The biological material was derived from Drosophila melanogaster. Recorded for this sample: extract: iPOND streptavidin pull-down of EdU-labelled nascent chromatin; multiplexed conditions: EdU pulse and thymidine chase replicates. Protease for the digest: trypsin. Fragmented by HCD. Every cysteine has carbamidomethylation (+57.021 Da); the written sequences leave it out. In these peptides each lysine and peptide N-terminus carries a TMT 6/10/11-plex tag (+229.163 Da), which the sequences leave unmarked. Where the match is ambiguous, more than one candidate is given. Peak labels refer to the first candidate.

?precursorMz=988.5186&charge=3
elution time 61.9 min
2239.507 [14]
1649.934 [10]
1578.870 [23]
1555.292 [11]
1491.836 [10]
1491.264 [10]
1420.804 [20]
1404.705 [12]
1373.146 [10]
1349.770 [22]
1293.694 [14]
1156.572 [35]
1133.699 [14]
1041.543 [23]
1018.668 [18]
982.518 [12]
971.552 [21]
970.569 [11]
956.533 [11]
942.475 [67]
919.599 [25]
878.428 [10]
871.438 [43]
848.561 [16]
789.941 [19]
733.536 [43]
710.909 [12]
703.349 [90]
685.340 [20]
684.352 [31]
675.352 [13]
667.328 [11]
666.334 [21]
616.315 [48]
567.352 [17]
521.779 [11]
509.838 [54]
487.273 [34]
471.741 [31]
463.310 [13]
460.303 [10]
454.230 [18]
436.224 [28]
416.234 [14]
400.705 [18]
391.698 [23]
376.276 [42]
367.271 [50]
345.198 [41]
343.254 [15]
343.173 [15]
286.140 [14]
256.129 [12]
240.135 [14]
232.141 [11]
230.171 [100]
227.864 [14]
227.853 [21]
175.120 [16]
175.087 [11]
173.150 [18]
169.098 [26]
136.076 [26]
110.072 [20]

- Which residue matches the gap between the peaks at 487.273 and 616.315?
  gap=129.042; residue=glutamate (E); residue mass=129.043

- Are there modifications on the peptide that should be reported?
  No modifications to list.

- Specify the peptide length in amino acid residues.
  Residues: 24.

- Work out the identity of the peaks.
  376.276 y1 +K | 733.536 y2 +K | 367.271 y2 2+ | 848.561 y3 +D | 919.599 y4 +A | 460.303 y4 2+ | 1018.668 y5 +V | 509.838 y5 2+ | 1133.699 y6 +D | 567.352 y6 2+ | 1349.770 y8 +TD | 1420.804 y9 +A | 710.909 y9 2+ | 1491.836 y10 +A | 1578.870 y11 +S | 789.941 y11 2+ | 345.198 b1 +D | 416.234 b2 +A | 487.273 b3 +A | 616.315 b4 +E | 703.349 b5 +S | 871.438 b7 +PA | 942.475 b8 +A | 1041.543 b9 +V | 1156.572 b10 +D | 685.340 b5-H2O | 675.352 a5 | 982.518 precursor-H2O 3+ | 169.098 int PA | 240.135 int PAA | 256.129 int SPA | 286.140 int AVD | 454.230 int PAAVD | 230.171 tag ion

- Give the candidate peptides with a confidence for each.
  DAAESPAAVDASASAATDDVADKK [confident]

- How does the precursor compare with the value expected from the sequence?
  Using the theoretical m/z of 988.5186, one obtains an error of 0.0 ppm.

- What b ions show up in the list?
  b1, b2, b3, b4, b5, b7, b8, b9 and b10.

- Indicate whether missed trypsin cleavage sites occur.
  1; cleavage was missed after K23.

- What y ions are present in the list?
  y1, y2, y3, y4, y5, y6, y8, y9, y10 and y11.